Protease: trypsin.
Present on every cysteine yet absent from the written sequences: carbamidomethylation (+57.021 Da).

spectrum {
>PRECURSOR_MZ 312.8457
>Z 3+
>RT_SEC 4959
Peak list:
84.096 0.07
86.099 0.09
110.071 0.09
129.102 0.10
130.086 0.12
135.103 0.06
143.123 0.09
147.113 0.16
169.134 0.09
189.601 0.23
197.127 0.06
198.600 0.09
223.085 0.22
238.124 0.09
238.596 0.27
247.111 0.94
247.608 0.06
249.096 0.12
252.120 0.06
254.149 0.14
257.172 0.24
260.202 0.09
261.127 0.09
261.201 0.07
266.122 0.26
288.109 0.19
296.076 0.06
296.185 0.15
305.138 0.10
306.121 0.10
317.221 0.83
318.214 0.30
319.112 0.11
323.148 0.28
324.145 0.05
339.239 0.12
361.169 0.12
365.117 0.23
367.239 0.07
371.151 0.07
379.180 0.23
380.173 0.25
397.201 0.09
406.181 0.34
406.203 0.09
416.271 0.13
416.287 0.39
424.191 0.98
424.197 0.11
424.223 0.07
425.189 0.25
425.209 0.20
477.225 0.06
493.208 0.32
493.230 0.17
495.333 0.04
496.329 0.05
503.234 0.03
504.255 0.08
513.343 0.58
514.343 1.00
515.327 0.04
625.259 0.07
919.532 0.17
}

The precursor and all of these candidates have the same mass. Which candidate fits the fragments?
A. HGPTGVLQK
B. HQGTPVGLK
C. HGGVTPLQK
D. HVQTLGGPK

(B)
Per candidate, the matched b and y ions number 1 for A, 10 for B, 1 for C and 1 for D.

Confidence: 0.99
Annotation:
y1: 147.11
y2: 260.20
y3: 317.22
y4: 416.29
y5: 513.34
y5²⁺: 257.17
b2: 266.12
b3: 323.15
b4: 424.19
b5²⁺: 261.13
y1-H2O: 129.10
y1-NH3: 130.09
b2-NH3: 249.10
b3-H2O: 305.14
b3-NH3: 306.12
b4-H2O: 406.18
b5-H2O: 503.23
b5-H2O²⁺: 252.12
internal PVG: 254.15
imm(L/I): 86.10
imm(H): 110.07